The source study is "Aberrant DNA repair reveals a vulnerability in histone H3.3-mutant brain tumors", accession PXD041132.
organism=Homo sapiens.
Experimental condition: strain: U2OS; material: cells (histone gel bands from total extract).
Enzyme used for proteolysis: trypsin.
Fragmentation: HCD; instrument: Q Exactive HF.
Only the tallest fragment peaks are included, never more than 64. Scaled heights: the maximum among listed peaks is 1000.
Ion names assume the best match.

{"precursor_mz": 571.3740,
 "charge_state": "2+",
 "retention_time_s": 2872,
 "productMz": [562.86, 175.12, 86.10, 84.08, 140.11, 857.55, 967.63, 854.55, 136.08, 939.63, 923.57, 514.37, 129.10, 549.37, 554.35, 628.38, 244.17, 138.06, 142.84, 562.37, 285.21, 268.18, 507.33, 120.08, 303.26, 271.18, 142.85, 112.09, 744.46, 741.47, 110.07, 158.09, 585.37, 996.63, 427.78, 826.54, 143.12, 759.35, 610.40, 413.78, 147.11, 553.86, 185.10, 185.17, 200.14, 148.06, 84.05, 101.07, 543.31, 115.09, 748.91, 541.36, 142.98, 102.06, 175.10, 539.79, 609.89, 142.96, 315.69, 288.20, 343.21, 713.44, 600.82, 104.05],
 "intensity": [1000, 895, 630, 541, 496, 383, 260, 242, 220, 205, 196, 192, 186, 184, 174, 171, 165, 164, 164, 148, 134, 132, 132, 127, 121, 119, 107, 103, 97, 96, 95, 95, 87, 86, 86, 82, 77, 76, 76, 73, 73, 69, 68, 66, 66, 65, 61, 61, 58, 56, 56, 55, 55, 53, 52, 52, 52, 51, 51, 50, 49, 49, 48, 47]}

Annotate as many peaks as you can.
mz,ion
175.12,y1
288.20,y2
514.37,y4
744.46,y6
857.55,y7
507.33,y8^2
285.21,b2
628.38,b5
741.47,b6
854.55,b7
427.78,b7^2
967.63,b8
158.09,y1-NH3
271.18,y2-NH3
996.63,y8-NH3
268.18,b2-NH3
939.63,a8
562.37,prec-H2O^2
562.86,prec-NH3^2
84.05,imm E-H2O
84.08,imm K-NH3
86.10,imm L/I
102.06,imm E
112.09,imm R-NH3

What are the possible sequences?
- KRLTELLLR [0.99]

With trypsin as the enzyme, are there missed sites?
2, after K1 and R2.

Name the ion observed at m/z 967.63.
m/z 967.63 is b8: the first 8 residues (KRLTELLL), charge 1+.